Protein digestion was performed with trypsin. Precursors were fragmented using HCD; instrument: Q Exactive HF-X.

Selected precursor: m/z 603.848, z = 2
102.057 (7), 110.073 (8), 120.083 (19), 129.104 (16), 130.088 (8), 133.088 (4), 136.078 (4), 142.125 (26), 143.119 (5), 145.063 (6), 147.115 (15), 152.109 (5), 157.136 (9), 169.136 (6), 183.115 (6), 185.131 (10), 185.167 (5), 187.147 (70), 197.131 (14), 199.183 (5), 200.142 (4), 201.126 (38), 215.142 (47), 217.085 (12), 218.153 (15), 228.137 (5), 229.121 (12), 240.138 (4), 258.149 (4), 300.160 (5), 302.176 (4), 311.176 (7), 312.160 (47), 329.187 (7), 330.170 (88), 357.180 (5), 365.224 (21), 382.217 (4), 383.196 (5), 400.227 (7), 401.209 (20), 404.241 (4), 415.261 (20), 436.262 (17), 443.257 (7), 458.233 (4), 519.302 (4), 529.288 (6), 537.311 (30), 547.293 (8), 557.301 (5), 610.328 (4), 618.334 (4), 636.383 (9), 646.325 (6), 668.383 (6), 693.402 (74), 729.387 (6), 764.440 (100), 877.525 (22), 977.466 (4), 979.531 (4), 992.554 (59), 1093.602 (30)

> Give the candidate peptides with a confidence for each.
1) ITDIAGVTAFAK (prob. 0.99)

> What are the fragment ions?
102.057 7 n/a
110.073 8 n/a
120.083 19 imm(F)
129.104 16 y1-H2O
130.088 8 y1-NH3
133.088 4 n/a
136.078 4 n/a
142.125 26 n/a
143.119 5 n/a
145.063 6 n/a
147.115 15 y1
152.109 5 n/a
157.136 9 IA-CO internal
169.136 6 n/a
183.115 6 n/a
185.131 10 IA internal
185.167 5 n/a
187.147 70 a2
197.131 14 b2-H2O
199.183 5 n/a
200.142 4 y2-H2O
201.126 38 y2-NH3
215.142 47 b2
217.085 12 TD internal
218.153 15 y2
228.137 5 AGV internal
229.121 12 DI internal
240.138 4 GVT-H2O internal
258.149 4 GVT internal
300.160 5 DIA internal
302.176 4 a3
311.176 7 n/a
312.160 47 b3-H2O
329.187 7 AGVT internal
330.170 88 b3
357.180 5 DIAG internal
365.224 21 y3
382.217 4 n/a
383.196 5 n/a
400.227 7 n/a
401.209 20 TDIA internal
404.241 4 n/a
415.261 20 a4
436.262 17 y4
443.257 7 b4
458.233 4 n/a
519.302 4 y5-H2O
529.288 6 n/a
537.311 30 y5
547.293 8 n/a
557.301 5 n/a
610.328 4 n/a
618.334 4 n/a
636.383 9 y6
646.325 6 n/a
668.383 6 n/a
693.402 74 y7
729.387 6 n/a
764.440 100 y8
877.525 22 y9
977.466 4 n/a
979.531 4 n/a
992.554 59 y10
1093.602 30 y11

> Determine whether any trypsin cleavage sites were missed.
There are none.

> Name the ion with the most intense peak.
The identity of the m/z 764.440 peak is y8: the last 8 residues (AGVTAFAK), charge 1+.

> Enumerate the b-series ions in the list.
b2, b3 and b4.